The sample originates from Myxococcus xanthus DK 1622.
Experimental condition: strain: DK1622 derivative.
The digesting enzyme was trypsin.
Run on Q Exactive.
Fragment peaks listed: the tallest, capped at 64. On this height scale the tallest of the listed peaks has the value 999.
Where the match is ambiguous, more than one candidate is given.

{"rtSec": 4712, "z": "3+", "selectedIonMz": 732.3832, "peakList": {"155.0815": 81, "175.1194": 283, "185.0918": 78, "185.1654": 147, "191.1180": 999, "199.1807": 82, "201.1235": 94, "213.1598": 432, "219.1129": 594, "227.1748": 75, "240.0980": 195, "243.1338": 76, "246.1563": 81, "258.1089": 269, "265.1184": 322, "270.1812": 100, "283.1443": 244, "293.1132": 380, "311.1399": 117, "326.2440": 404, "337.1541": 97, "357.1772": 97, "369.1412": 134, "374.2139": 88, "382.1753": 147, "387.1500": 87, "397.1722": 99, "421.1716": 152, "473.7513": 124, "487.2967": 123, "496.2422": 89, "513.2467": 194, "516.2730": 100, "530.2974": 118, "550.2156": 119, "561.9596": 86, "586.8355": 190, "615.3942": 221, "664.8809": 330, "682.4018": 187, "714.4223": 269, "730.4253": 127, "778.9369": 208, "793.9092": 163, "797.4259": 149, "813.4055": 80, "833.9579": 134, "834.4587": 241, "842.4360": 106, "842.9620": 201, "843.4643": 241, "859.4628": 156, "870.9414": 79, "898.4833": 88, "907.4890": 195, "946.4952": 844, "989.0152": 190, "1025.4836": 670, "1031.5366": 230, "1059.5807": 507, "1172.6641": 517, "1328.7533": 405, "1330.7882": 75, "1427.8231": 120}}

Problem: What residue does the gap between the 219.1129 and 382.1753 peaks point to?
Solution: A gap of 163.0624 fits tyrosine (Y), residue mass 163.0633.

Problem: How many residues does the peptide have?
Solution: 19 residues long.

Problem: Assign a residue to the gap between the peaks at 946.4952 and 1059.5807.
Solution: The observed gap, 113.0855, agrees with the residue mass of leucine or isoleucine (L/I), 113.0841.

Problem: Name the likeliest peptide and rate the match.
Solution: AFYEQEVGVLISEDKLQAR (confident)

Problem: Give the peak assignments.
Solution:
175.1194,y1
246.1563,y2
374.2139,y3
487.2967,y4
615.3942,y5
730.4253,y6
859.4628,y7
946.4952,y8
473.7513,y8++
1059.5807,y9
530.2974,y9++
1172.6641,y10
586.8355,y10++
1328.7533,y12
664.8809,y12++
1427.8231,y13
778.9369,y14++
842.9620,y15++
907.4890,y16++
989.0152,y17++
219.1129,b2
382.1753,b3
842.4360,y7-NH3
833.9579,y15-H2O++
834.4587,y15-NH3++
898.4833,y16-H2O++
191.1180,a2
185.1654,VL-CO internal
199.1807,LI-CO internal
201.1235,IS internal
213.1598,VL internal
227.1748,LI internal
240.0980,EQ-H2O internal
258.1089,EQ internal
265.1184,YE-CO internal
270.1812,GVL internal
283.1443,FY-CO internal
293.1132,YE internal
311.1399,FY internal
326.2440,VLI internal
357.1772,QEV internal
369.1412,EQE-H2O internal
387.1500,EQE internal
421.1716,YEQ internal
550.2156,YEQE internal
843.4643,y15++ isotope

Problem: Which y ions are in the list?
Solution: y1, y2, y3, y4, y5, y6, y7, y8, y9, y10, y12, y13, y14, y15, y16 and y17.

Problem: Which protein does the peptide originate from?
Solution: Hypoxanthine phosphoribosyltransferase (hpt, Q1D299), residues 2 to 20.